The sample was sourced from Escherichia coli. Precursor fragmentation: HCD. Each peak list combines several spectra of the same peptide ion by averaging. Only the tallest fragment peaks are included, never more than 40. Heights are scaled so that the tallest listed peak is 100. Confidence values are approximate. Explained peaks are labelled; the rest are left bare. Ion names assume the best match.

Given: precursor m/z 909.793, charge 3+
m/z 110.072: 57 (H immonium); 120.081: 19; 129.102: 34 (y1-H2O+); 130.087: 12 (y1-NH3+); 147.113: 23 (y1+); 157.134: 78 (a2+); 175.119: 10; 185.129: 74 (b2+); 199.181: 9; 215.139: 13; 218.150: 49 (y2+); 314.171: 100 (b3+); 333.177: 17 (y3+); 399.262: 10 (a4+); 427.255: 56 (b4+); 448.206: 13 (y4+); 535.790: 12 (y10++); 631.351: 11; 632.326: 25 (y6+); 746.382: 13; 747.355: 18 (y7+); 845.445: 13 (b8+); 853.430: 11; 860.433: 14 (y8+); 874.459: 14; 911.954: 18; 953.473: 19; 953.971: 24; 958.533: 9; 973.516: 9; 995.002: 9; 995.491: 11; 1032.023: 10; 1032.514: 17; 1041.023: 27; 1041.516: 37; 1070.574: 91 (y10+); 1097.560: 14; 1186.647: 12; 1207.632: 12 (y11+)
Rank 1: AIELLGTM(+15.99)QGGY(+43.01)NIHPLIDALDDAK
Confidence: 99%
Calculated monoisotopic mass: 2726.3585 Da
Protein's organism: Escherichia coli